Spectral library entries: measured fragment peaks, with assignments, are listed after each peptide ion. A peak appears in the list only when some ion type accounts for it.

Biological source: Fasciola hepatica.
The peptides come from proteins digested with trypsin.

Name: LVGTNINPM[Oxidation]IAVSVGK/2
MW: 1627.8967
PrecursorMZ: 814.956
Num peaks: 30
185.168 88 a2
204.138 117 y2
213.161 52 b2
270.182 68 b3
303.203 98 y3
371.226 49 b4
429.214 61 internal-PM[Oxidation]IA
468.238 137 b5-NH3
485.269 176 b5
489.302 147 y5
560.349 71 y6
580.344 78 b6-H2O
581.334 78 b6-NH3
598.353 130 b6
673.426 71 y7
712.393 164 b7
782.954 98 precursor-CH4SO^2
917.503 917 y9
1031.558 549 y10
1069.566 93 b10
1080.637 44 y11-CH4SO
1140.604 68 b11
1144.646 195 y11
1194.690 49 y12-CH4SO
1239.675 117 b12
1258.685 137 y12
1398.738 82 y14-H2O
1416.750 83 y14
1515.827 52 y15
1628.896 999 precursor
Confidence: confident

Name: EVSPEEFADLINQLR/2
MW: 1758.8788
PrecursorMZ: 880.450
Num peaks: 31
185.092 126 internal-SP
227.103 239 internal-PE
229.120 72 b2
288.208 96 y2
298.137 102 b3-H2O
314.137 132 internal-SPE
356.146 419 internal-PEE
416.265 155 y3
443.178 191 internal-SPEE
513.279 78 y4-NH3
524.231 150 b5-H2O
530.310 724 y4
643.385 358 y5
653.272 161 b6-H2O
671.297 155 b6
722.885 515 y12^2
756.470 341 y6
871.368 168 b8-H2O
871.504 460 y7
889.398 130 b8
924.532 77 y8-H2O
942.533 999 y8
1089.606 425 y9
1099.501 108 b10-H2O
1117.508 119 b10
1218.653 515 y10
1230.596 90 b11
1329.699 148 y11-H2O
1347.699 180 y11
1444.724 736 y12
1531.767 573 y13
Confidence: confident

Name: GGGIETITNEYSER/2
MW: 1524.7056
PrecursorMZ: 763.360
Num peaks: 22
175.120 72 y1
285.159 197 b4
300.155 36 internal-GIE
386.205 161 a5
391.194 94 y3
414.196 125 b5
515.241 179 b6
554.259 125 y4
610.323 269 b7-H2O
628.338 143 b7
683.302 180 y5
729.386 72 b8
754.362 179 precursor-H2O^2
754.852 197 precursor-NH3^2
880.395 72 y7-H2O
881.362 76 y7-NH3
898.383 999 y7
1011.463 215 y8
1112.506 652 y9
1223.548 215 y10-H2O
1241.560 386 y10
1525.708 756 precursor
Confidence: confident